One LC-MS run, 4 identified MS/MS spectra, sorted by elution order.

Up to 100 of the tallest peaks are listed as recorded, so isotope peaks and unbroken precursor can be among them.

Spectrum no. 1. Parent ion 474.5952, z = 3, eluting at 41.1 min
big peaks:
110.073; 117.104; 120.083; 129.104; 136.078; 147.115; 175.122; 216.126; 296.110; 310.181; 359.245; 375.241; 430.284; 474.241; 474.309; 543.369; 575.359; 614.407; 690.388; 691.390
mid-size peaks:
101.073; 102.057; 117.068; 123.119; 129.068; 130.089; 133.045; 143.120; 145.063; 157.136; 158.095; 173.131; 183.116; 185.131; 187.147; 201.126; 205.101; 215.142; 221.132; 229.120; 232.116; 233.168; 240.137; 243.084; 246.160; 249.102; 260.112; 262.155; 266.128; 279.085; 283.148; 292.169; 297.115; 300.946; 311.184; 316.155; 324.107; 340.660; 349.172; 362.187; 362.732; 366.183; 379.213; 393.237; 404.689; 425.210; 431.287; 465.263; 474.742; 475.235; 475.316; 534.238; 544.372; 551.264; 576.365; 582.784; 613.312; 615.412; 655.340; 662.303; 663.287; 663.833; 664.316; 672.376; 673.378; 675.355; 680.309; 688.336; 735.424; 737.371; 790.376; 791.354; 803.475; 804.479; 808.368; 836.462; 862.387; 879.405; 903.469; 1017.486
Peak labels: {"175.12": "y1 +R", "246.16": "y2 +A", "359.25": "y3 +L", "430.28": "y4 +A", "543.37": "y5 +L", "614.41": "y6 +A", "266.13": "b2 +QH", "379.21": "b3 +L", "551.26": "b5 +N(deam)G", "680.31": "b6 +E", "340.66": "b6(2+)", "808.37": "b7 +Q", "404.69": "b7(2+)", "879.41": "b8 +A", "158.10": "y1-NH3", "249.10": "b2-NH3", "362.19": "b3-NH3", "534.24": "b5-NH3", "662.30": "b6-H2O", "663.29": "b6-NH3", "862.39": "b8-NH3", "101.07": "a1", "366.18": "internal HLN(deam)", "102.06": "immonium E", "110.07": "immonium H", "431.29": "y4 M+1", "544.37": "y5 M+1", "615.41": "y6 M+1"}
Rank 1: QHLN(deam)GEQALALAR (0.95)
PTMs: deamidation on N4; Error: +15.1 ppm; Residues the ladder does not order: Q1-H2, N4-G5

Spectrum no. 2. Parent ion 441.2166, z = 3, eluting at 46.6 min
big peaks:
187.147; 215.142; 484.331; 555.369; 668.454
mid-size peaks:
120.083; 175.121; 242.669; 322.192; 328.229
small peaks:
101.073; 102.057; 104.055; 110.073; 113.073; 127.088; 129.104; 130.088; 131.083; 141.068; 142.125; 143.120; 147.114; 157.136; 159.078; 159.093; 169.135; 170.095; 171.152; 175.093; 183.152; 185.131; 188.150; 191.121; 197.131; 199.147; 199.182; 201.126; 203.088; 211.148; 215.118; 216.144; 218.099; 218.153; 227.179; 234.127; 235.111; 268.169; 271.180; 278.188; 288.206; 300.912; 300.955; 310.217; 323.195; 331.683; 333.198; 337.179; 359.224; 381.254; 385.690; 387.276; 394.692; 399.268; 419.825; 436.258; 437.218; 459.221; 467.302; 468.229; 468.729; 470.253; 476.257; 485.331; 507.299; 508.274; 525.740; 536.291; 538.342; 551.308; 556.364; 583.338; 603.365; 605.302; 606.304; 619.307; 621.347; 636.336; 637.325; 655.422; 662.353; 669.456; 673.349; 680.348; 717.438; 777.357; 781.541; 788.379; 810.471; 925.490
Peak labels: {"175.12": "y1 +R", "322.19": "y2 +F", "437.22": "y3 +D", "536.29": "y4 +V", "673.35": "y5 +H", "337.18": "y5(2+)", "788.38": "y6 +N(deam)", "394.69": "y6(2+)", "468.23": "y7(2+) +F", "525.74": "y8(2+) +D", "159.08": "b2 +GT", "385.69": "y6-H2O(2+)", "459.22": "y7-H2O(2+)", "141.07": "b2-H2O", "131.08": "a2", "110.07": "immonium H", "120.08": "immonium F", "323.20": "y2 M+1", "468.73": "y7(2+) M+1"}
Rank 1: GTLDFN(deam)HVDFR (0.90)
PTMs: deamidation on N6; Error: +13.7 ppm; Residues the ladder does not order: G1-T2

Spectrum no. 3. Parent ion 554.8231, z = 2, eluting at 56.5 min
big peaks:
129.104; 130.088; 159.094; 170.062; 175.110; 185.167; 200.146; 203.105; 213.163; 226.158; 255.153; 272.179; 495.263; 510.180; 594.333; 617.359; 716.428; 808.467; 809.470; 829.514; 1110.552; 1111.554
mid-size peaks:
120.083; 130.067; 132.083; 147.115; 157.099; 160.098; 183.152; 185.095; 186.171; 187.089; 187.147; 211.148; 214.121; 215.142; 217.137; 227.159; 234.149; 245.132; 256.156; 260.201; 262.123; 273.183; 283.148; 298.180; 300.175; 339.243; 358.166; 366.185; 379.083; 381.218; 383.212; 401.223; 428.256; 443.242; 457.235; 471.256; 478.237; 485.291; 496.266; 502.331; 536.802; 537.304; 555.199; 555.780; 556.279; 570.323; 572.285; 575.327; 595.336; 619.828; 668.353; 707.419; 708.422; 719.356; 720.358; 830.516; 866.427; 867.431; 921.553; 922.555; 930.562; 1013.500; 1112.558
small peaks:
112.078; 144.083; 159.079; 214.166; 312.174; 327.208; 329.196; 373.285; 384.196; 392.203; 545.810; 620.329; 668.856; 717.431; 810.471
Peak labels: {"147.12": "y1 +K", "234.15": "y2 +S", "381.22": "y3 +F", "495.26": "y4 +N", "594.33": "y5 +V", "707.42": "y6 +I", "808.47": "y7 +T", "921.55": "y8 +L", "300.18": "b2 +WL", "401.22": "b3 +T", "129.10": "y1-H2O", "130.09": "y1-NH3", "478.24": "y4-NH3", "383.21": "b3-H2O", "272.18": "a2", "545.81": "precursor-NH3(2+)", "327.21": "internal IVN", "428.26": "internal TIVN", "120.08": "immonium F", "159.09": "immonium W", "160.10": "immonium W M+1", "273.18": "a2 M+1", "496.27": "y4 M+1", "595.34": "y5 M+1", "708.42": "y6 M+1", "809.47": "y7 M+1", "810.47": "y7 M+2", "922.56": "y8 M+1"}
Rank 1: WLTIVNFSK selected as M+1 (0.99)
PTMs: none; Residues the ladder does not order: none

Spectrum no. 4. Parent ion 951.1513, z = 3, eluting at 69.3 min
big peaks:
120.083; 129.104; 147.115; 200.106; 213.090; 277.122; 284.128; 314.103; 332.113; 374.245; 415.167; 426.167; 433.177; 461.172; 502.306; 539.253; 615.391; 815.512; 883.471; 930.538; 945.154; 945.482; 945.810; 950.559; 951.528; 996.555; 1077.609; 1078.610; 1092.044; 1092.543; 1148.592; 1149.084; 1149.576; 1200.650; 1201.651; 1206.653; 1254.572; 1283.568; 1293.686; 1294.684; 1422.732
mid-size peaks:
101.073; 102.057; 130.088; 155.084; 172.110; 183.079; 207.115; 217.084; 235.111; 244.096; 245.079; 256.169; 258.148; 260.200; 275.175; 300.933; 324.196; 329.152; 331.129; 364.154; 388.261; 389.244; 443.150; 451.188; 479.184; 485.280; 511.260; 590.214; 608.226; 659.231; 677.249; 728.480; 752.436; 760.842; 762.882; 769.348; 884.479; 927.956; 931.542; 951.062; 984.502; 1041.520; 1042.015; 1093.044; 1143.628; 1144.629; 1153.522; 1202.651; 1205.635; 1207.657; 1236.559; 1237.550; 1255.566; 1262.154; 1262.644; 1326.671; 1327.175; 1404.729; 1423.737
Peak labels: {"147.12": "y1 +K", "275.18": "y2 +Q", "388.26": "y3 +L", "1283.57": "y10", "762.88": "y12(2+) +LK", "1041.52": "y17(2+)", "1092.04": "y18(2+) +T", "1148.59": "y19(2+) +I", "1262.15": "y21(2+) +NI", "1326.67": "y22(2+) +Q(deam)", "200.11": "b2 +QA", "329.15": "b3 +Q(deam)", "129.10": "y1-H2O", "130.09": "y1-NH3", "258.15": "y2-NH3", "183.08": "b2-NH3", "426.17": "b4-NH3", "539.25": "b5-NH3", "101.07": "a1", "172.11": "a2", "945.15": "precursor-H2O(3+)", "102.06": "immonium E", "120.08": "immonium F", "945.48": "precursor-H2O(3+) M+1", "945.81": "precursor-H2O(3+) M+2", "1042.02": "y17(2+) M+1", "1092.54": "y18(2+) M+1", "1093.04": "y18(2+) M+2", "1149.08": "y19(2+) M+1", "1262.64": "y21(2+) M+1", "1327.18": "y22(2+) M+1"}
Rank 1: QAQ(deam)NIITDLLTDLKTDC(cam)ENEFLQK (0.95)
PTMs: deamidation on Q3 and carbamidomethylation on C17; Error: +12.7 ppm; Residues the ladder does not order: Q1-A2, N4-I5, D8-D12, L13-K14, T15-F21

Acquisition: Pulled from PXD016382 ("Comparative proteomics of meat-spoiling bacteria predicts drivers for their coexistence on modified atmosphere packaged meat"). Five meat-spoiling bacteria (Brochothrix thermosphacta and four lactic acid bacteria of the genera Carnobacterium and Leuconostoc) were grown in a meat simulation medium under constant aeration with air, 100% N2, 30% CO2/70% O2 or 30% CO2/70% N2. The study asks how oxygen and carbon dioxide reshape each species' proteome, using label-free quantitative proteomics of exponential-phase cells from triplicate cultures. The sample: material: bacterial cells; medium: meat simulation medium; time: exponential growth phase. Digestion of the proteins employed trypsin. Recorded with HCD fragmentation (instrument: Q Exactive HF-X).